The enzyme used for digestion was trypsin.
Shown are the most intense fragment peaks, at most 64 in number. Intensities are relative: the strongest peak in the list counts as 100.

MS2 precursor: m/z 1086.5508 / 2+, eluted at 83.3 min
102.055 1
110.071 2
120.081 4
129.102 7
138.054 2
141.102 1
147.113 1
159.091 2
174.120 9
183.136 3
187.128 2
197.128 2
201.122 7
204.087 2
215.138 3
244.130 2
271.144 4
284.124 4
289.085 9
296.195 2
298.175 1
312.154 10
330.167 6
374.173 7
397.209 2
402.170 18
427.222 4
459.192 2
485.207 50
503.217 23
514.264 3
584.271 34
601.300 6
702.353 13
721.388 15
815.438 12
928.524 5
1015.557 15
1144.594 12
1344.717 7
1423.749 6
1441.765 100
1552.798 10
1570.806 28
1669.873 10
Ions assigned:
immonium E: 102.055
immonium H: 110.071
internal LT-H2O: 197.128
internal TV: 201.122
internal LT: 215.138
b2+: 289.085
internal PSL: 298.175
internal DLT-H2O: 312.154
internal DLT: 330.167
a3+: 374.173
b3+: 402.170
internal TVEP: 427.222
b4-H2O+: 485.207
b4+: 503.217
b5-H2O+: 584.271
y5+: 601.300
y6+: 702.353
y13++: 721.388
y7+: 815.438
y8+: 928.524
y9+: 1015.557
y10+: 1144.594
y12+: 1344.717
y13-H2O+: 1423.749
y13+: 1441.765
y14-H2O+: 1552.798
y14+: 1570.806
y15+: 1669.873
Candidate: (+42.01)-MDLTVEPSLESLITSTTHR
Reliability: 99%
Mods: acetylation on the N-terminus; Molecular formula: C92H154N24O34S; Precursor error: +4.2 ppm; Intensity explained: 89%; Precursor neutral mass: 2171.087 Da